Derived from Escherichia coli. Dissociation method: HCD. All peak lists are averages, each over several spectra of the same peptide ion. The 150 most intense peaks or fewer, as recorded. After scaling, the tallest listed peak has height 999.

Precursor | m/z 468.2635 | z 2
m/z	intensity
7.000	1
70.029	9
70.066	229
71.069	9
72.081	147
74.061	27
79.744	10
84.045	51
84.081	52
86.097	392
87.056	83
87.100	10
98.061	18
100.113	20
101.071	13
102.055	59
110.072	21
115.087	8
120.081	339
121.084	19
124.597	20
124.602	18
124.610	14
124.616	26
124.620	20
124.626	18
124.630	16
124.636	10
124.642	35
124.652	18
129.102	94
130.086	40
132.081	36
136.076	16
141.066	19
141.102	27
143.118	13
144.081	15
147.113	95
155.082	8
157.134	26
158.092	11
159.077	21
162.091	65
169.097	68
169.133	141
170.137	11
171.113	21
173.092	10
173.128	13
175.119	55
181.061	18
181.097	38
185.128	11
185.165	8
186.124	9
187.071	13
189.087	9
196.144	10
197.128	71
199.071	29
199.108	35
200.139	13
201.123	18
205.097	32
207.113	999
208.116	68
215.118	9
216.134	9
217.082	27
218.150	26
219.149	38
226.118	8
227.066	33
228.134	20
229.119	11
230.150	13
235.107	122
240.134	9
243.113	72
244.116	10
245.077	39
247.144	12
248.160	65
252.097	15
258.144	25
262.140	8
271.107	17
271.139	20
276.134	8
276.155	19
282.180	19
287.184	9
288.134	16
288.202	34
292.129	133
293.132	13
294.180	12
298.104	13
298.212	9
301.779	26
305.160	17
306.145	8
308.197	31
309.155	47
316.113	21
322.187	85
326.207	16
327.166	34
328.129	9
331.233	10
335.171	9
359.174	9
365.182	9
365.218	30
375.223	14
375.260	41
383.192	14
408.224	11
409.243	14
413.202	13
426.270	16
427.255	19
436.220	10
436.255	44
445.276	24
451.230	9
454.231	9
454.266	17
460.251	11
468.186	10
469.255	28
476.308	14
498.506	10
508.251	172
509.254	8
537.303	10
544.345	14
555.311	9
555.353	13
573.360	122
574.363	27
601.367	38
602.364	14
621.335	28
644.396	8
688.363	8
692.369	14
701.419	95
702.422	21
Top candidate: SFGAPTI(+14.02)TK
ID confidence: 99%
PTMs: methylation on I7 | Intensity explained: 56% | From protein: Chaperonin GroEL (groEL, P0A6F5)
Explained peaks: 70.066 -> Imm-P, 71.069 -> Imm-P isotope, 74.061 -> Imm-T, 84.081 -> Imm-K-NH3, 86.097 -> Imm-L/I, 87.100 -> Imm-L/I isotope, 120.081 -> Imm-F, 121.084 -> Imm-F isotope, 129.102 -> y1-H2O, 130.086 -> y1-NH3, 141.102 -> int(AP-CO), 147.113 -> y1, 169.097 -> int(AP), 171.113 -> int(PT-CO), 181.097 -> int(PT-H2O), 199.108 -> int(PT), 205.097 -> int(FG), 207.113 -> a2, 208.116 -> a2 isotope, 226.118 -> int(GAP), 230.150 -> y2-H2O, 235.107 -> b2, 248.160 -> y2, 276.134 -> int(FGA), 287.184 -> y5++, 292.129 -> b3, 293.132 -> b3 isotope, 308.197 -> int(PTI(+14.02)-H2O), 326.207 -> int(PTI(+14.02)), 327.166 -> int(GAPT), 375.260 -> y3, 427.255 -> int(PTI(+14.02)T), 476.308 -> y4, 555.353 -> y5-H2O, 573.360 -> y5, 574.363 -> y5 isotope, 644.396 -> y6, 688.363 -> b7, 701.419 -> y7, 702.422 -> y7 isotope